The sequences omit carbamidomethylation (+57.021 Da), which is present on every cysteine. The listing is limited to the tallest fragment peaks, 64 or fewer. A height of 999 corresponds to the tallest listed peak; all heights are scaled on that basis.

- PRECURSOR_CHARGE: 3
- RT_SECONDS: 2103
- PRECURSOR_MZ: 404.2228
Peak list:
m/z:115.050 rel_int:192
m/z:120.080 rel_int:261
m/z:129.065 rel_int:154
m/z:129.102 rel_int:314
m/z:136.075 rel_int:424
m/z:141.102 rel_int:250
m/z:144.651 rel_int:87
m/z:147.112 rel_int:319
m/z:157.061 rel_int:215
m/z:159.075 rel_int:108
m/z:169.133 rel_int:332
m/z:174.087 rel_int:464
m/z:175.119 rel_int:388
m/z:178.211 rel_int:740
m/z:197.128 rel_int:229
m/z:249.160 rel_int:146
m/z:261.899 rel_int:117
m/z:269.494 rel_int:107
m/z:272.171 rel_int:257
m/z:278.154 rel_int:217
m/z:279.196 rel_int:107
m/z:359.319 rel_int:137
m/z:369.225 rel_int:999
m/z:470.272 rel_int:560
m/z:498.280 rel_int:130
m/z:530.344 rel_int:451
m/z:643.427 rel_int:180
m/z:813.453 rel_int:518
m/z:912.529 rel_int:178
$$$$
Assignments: {"a2": 174.087, "y1": 175.119, "y2": 272.171, "y3": 369.225, "y4": 470.272, "y6": 813.453, "y7": 912.529}
Proposed peptide: NSPVTK[GG]TPPR [secure]
Chemical formula: C51H87N17O17
Theoretical neutral mass: 1209.6466 Da
Error: -0.0 ppm
Cleavages seen: 6 of 9
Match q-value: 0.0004
Source protein: Eukaryotic translation initiation factor 4E-binding protein 1 (EIF4EBP1, Q13541)
Position in protein: 64-73
Protein's organism: Homo sapiens

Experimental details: The material is from Homo sapiens. Protease for the digest: trypsin. These are HCD spectra acquired on Orbitrap Fusion Lumos.